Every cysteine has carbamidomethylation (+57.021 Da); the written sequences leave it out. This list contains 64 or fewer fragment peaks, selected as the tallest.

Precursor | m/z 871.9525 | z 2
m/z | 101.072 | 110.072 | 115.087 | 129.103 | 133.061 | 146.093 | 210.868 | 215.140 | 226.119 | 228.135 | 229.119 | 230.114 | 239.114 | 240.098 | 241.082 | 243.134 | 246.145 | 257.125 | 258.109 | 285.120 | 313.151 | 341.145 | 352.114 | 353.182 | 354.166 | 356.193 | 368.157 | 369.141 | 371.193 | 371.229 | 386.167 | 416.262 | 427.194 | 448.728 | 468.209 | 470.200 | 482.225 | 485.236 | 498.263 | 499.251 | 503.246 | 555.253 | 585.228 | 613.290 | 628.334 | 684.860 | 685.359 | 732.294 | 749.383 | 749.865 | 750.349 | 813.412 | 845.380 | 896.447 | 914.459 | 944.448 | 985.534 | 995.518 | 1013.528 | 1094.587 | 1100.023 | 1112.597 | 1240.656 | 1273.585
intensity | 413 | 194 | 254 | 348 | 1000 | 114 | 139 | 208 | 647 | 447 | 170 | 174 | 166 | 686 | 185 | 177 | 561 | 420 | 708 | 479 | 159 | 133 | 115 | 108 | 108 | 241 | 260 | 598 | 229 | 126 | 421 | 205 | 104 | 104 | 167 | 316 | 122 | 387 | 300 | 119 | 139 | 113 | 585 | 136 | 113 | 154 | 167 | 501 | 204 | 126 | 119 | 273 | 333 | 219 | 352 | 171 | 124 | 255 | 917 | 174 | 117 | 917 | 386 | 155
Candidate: KLEEQGGATVVQQELN
Match confidence: 99%
Modifications: none
Chemical formula: C73H123N21O28
Precursor error: +3.3 ppm
Intensity explained: 52%
Bonds covered: 11 of 15
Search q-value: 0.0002
Marked peaks: y1 133.061, b10 1013.528, b11 1112.597, y2 246.145, y2-H2O 228.135, int QQE 386.167, Imm-Q 101.072, y4-H2O 485.236, b12 1240.656, b9 914.459, b10-H2O++ 498.263, b8 813.412, int QQE-H2O 368.157, b10-H2O 995.518, int VQQ 356.193, int QEL 371.193, b9-H2O 896.447, b14++ 749.383, int GAT 230.114, b11-H2O 1094.587, y2-NH3 229.119, b6 685.359, b13++ 684.860, y4 503.246, y5-H2O 613.290, b3 371.229, a10 985.534, int QQEL 499.251, b5 628.334, int QEL-H2O 353.182, b9-H2O++ 448.728

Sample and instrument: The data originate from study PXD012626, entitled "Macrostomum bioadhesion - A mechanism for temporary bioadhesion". Organism: Macrostomum lignano. The sample: strain: DV1; material: tail tissue; extract: deglycosylated. Proteins were digested with Lys-N. Precursors were fragmented using HCD; instrument: Q Exactive.